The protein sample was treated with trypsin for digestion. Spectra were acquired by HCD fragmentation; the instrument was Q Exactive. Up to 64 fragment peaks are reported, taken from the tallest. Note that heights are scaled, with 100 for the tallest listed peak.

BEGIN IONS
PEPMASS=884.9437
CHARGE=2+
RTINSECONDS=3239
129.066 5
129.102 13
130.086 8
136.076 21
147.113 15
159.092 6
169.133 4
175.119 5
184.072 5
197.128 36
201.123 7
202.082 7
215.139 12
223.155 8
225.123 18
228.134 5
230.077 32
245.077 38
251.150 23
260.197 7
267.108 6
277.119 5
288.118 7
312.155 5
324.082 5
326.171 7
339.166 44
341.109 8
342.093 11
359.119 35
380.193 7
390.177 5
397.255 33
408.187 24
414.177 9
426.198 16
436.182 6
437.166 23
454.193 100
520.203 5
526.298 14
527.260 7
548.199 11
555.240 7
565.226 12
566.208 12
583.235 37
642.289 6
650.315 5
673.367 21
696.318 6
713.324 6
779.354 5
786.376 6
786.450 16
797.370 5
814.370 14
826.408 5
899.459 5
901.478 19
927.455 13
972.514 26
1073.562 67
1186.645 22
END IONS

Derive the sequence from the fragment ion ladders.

The uncharged mass of the precursor at m/z 884.9437 (2+) is 1767.873 Da.

Here is the y series, read from the C-terminus and starting from water plus a proton (19.018):
y1 147.113: +128.095 = K
y2 260.197: +113.084 = L/I
y3 397.255: +137.058 = H
y4 526.298: +129.043 = E
y5 673.367: +147.069 = F
y6 786.450: +113.083 = L/I
y7 901.478: +115.028 = D
y8 972.514: +71.036 = A
y9 1073.562: +101.048 = T
y10 1186.645: +113.083 = L/I
Gap between the last y ion and the whole peptide (MH+): 582.24 = an open gap

Reading the b ions from the N-terminus, with a proton (1.007) as the start:
b(n) 225.123: +224.116 = an open gap
b(n) 339.166: +114.043 = N
b(n) 454.193: +115.027 = D
b(n) 583.235: +129.042 = E
b(n) 696.318: +113.083 = L/I
b(n) 797.370: +101.052 = T

So far the sequence reads [224.116 Da]NDELTADLFEHLK, with masses in place of the unread parts. Each L may be isoleucine.

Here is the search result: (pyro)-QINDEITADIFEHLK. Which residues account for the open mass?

(pyro)-QI accounts for the 224.116 gap (calc. 224.116).
The peptide's calculated mass is 1767.868 Da.

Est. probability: 0.99
Assigned peaks:
y1	147.113
y2	260.197
y3	397.255
y4	526.298
y5	673.367
y6	786.450
y7	901.478
y8	972.514
y9	1073.562
y10	1186.645
b2	225.123
b3	339.166
b4	454.193
b5	583.235
b6	696.318
b7	797.370
y1-H2O	129.102
y1-NH3	130.086
b4-H2O	436.182
b4-NH3	437.166
b5-H2O	565.226
b5-NH3	566.208
b7-H2O	779.354
a2	197.128
a4	426.198
a5	555.240
internal ND-CO	202.082
internal IT	215.139
internal HL-CO	223.155
internal IN	228.134
internal ND	230.077
internal DE	245.077
internal HL	251.150
internal EH	267.108
internal FE	277.119
internal TAD	288.118
internal NDE-H2O	341.109
internal NDE	359.119
internal EHL	380.193
internal FEH	414.177
internal IFEH	527.260